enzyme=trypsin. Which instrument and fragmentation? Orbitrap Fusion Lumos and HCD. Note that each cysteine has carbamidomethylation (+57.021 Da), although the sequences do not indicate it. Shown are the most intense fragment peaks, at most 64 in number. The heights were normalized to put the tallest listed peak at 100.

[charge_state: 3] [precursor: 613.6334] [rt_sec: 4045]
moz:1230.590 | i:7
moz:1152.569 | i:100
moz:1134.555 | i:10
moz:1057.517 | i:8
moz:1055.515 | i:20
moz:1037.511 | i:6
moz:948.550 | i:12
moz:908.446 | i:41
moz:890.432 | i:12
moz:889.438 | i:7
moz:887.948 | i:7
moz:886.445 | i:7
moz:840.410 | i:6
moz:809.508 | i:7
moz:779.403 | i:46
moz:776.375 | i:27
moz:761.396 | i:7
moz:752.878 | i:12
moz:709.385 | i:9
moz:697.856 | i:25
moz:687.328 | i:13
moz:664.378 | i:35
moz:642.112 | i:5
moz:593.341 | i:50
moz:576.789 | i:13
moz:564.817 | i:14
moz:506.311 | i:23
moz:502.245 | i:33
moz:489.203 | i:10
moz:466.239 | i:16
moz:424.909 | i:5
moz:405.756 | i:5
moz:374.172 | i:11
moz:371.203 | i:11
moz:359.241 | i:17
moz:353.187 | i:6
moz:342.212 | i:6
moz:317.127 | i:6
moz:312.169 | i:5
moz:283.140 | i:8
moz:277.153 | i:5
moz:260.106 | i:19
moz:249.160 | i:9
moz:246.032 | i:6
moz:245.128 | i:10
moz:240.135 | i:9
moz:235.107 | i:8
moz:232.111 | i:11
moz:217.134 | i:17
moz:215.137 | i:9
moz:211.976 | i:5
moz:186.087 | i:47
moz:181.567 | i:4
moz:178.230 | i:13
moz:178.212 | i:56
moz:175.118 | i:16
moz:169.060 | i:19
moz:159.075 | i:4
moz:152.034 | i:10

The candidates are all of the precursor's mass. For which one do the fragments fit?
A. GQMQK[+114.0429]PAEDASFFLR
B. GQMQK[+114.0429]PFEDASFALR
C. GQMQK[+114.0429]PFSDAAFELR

Option B, GQMQK[+114.0429]PFEDASFALR. Counting the matched b and y ions gives 8 for A, 14 for B and 9 for C.

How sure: high, 99%
Fragment assignments:
internal AS	159.075
b2-NH3	169.060
y1	175.118
b2	186.087
internal PF-CO	217.134
internal QM-CO	232.111
internal SF	235.107
internal PF	245.128
internal QM	260.106
b3	317.127
y3-NH3	342.212
y3	359.241
internal QK[+114.0429]	371.203
internal PFE	374.172
internal MQK[+114.0429]	502.245
y4	506.311
y10++	576.789
y5	593.341
y6	664.378
b5	687.328
y11++	697.856
y12-H2O++	752.878
y7-H2O	761.396
y7	779.403
y8-H2O	890.432
y8	908.446
y9-H2O	1037.511
y9	1055.515
y10-H2O	1134.555
y10	1152.569